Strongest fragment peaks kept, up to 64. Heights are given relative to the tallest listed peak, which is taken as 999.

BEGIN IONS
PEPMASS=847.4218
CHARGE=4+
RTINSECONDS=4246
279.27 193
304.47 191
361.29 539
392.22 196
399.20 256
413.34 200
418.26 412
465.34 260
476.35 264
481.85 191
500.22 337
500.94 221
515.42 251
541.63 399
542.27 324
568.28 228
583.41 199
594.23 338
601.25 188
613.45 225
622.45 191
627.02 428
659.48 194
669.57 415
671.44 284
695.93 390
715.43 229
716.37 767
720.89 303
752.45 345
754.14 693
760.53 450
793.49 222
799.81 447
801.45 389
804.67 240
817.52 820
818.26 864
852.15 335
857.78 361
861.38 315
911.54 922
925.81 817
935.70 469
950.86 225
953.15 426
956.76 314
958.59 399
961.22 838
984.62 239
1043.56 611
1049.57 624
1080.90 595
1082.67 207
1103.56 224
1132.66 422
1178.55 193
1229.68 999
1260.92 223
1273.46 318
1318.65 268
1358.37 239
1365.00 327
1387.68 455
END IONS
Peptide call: [-17.0265]-QQC[+57.0215]DNSHKTPFISPLLASQSM[+15.9949]SIGTQIGTLK
Probability correct: 99%
Theoretical neutral mass: 3385.6646 Da
Precursor neutral mass: 3385.658 Da
Interpreted peaks: 361.29 is y3, 418.26 is y4, 601.25 is a5, 659.48 is y6, 716.37 is b6, 760.53 is y7, 817.52 is y8, 857.78 is b23^3, 925.81 is b16^2, 953.15 is b26^3, 958.59 is y27^3, 961.22 is b17^2, 1080.90 is b30^3, 1365.00 is b25^2

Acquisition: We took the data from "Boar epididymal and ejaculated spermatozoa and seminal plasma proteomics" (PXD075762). The biological source of the sample is Sus scrofa domesticus. The sample: strain: Pietrain; material: epididymal spermatozoa; health: mature fertile; fraction: gel band 17; extract: SDS extraction, SDS-PAGE in-gel tryptic digest. Cleavage enzyme: trypsin. Acquisition: CID on LTQ Orbitrap Velos. Fragment masses are of low resolution, good to about 0.5 m/z.